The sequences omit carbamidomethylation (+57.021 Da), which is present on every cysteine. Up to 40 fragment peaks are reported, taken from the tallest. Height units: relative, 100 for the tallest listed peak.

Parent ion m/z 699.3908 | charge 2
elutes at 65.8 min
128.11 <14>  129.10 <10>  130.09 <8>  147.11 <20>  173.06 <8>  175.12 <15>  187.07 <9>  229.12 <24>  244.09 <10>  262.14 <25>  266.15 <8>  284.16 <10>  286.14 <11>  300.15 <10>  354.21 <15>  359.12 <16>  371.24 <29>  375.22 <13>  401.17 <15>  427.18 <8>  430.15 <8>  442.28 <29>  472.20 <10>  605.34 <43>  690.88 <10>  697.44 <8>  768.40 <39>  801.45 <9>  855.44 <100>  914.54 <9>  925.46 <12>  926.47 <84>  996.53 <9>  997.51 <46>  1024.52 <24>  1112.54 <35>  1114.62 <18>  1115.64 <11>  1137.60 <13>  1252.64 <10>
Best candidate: [+42.0106]-LQAEIEALKGQR
How sure: 35%
Other candidates: anything else - 65%
Annotated peaks:
128.11: a1+
175.12: y1+
266.15: b2-H2O+
284.16: b2+
690.88: precursor-NH3++
801.45: y7+
914.54: y8+
1114.62: y10+

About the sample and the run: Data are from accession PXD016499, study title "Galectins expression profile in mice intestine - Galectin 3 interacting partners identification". Taxon: Mus musculus. Experimental condition: strain: C57BL/6; material: jejunum enterocytes. Cleavage enzyme: trypsin. Fragmentation mode: HCD.